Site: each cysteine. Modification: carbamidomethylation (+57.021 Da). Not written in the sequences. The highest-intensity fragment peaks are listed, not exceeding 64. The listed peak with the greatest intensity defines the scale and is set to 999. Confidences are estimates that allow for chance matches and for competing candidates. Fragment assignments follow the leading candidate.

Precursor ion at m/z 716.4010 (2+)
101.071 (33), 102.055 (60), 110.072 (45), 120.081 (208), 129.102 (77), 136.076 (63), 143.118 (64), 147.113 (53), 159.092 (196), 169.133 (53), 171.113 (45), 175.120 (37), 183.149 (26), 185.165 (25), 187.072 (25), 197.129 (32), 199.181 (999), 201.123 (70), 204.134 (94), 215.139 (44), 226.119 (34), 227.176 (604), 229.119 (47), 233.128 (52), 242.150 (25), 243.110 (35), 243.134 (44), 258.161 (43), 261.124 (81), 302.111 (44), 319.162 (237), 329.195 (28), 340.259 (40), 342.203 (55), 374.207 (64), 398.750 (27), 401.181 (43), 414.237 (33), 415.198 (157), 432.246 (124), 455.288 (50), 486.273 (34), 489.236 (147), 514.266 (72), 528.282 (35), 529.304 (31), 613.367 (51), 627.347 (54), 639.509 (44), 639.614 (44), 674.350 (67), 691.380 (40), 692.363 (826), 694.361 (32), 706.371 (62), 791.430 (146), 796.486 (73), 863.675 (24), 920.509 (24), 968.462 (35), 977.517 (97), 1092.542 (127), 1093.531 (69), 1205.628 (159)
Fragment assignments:
  147.113 y1 +K
  204.134 y2 +G
  319.162 y3 +N[Deamidated]
  432.246 y4 +I
  692.363 y6 +PY
  791.430 y7 +V
  977.517 y8 +W
  1092.542 y9 +D
  1205.628 y10 +L
  227.176 b2 +LI
  340.259 b3 +L
  455.288 b4 +D
  129.102 y1-H2O
  414.237 y4-H2O
  199.181 a2
  169.133 internal VP-CO
  197.129 internal VP
  201.123 internal LD-CO
  229.119 internal LD
  233.128 internal PY-CO
  261.124 internal PY
  302.111 internal DW
  342.203 internal ILD
  374.207 internal PYI
  401.181 internal DWV
  415.198 internal LDW
  489.236 internal PYIN[Deamidated]
  514.266 internal LDWV
  528.282 internal ILDW
  136.076 immonium Y
  159.092 immonium W
Leading candidate: LILDWVPYIN[Deamidated]GK
Confidence in the match: 99%
Other contenders: none in contention
Modifications: deamidation on N10
Chemical formula: C70H106N14O18
Monoisotopic mass: 1430.7810 Da
Error: +4.5 ppm
Bonds covered: 9 of 11
Protein: Cytochrome b-c1 complex subunit 10 (Uqcr11, Q9CPX8)
Protein positions: 40-51
Protein's organism: Mus musculus
Residues the ladder does not order: P7-Y8

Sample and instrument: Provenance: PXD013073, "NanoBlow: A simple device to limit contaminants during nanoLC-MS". The sample was obtained from Mus musculus. The sample: material: brain tryptic digest; dose: 100 ng peptide injected. Digestion of the proteins employed trypsin. Instrument: Q Exactive; fragmentation: HCD.